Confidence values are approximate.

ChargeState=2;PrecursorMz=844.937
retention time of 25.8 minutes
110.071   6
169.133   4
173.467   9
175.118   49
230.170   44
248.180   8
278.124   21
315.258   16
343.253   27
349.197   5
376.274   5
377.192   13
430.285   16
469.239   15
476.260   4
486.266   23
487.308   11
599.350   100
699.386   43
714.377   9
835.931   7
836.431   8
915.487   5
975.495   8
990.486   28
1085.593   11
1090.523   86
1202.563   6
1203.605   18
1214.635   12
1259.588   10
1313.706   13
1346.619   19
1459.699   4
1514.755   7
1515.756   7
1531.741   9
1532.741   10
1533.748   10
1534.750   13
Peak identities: 175.118 is y1; 230.170 is cleaved tag; 315.258 is a1; 343.253 is b1; 430.285 is b2; 469.239 is y4-NH3; 486.266 is y4; 487.308 is b3; 599.350 is y5; 699.386 is b5; 714.377 is y6; 835.931 is prec-H2O(2+); 836.431 is prec-H2O(2+)+i; 975.495 is b7; 990.486 is y8; 1090.523 is b8; 1202.563 is y10; 1203.605 is b9; 1259.588 is y11; 1346.619 is y12; 1514.755 is b12; 1515.756 is b12+i
Shortlist:
#1 [TMT6plex]-LSGPDFEDIPVDR: 99%
PTMs: a TMT 6/10/11-plex tag on the N-terminus | Monoisotopic mass: 1687.8620 Da | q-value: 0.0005 | Taxon: Chaetomium thermophilum

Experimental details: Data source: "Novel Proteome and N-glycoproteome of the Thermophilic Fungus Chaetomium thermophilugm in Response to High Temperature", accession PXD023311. Sample from Thermochaetoides thermophila. The sample: strain: CGMCC 3.17990; material: mycelium; medium: CCM medium; time: 3 days growth; temperature: 30, 50 and 55 °C mixed in one TMT set; fraction: 5. Proteins were digested with trypsin. Run on Q Exactive Plus, fragmented with HCD.